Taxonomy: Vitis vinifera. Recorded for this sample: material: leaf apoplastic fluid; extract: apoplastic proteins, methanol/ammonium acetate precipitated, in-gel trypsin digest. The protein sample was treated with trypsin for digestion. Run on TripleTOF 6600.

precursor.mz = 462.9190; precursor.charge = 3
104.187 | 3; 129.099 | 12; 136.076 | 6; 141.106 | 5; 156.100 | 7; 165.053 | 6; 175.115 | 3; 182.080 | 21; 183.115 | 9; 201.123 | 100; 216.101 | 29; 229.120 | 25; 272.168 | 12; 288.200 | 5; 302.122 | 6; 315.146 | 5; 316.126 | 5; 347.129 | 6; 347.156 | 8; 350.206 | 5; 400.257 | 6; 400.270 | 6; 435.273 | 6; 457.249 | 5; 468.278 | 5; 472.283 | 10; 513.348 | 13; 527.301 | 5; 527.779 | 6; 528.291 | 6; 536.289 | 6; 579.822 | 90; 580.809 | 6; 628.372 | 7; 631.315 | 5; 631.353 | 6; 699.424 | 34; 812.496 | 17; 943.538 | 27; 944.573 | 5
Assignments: y1 = 175.115, y2 = 272.168, y3 = 400.270, y4 = 513.348, y5 = 628.372, y6 = 699.424, y6(2+) = 350.206, y7 = 812.496, y8 = 943.538, y8(2+) = 472.283, y9(2+) = 536.289, y10(2+) = 579.822, b2 = 229.120, y9-H2O(2+) = 527.301, y9-NH3(2+) = 527.779, a2 = 201.123, p-NH3(3+) = 457.249, int SQ = 216.101
Candidate peptides: {"DLSQMIADLKPR": "99%"}
Modifications: none
Molecular formula: C59H103N17O19S
Monoisotopic mass: 1385.7337 Da
Explained intensity: 73%
Measured neutral mass: 1385.735 Da
Residues the ladder does not order: D1-L2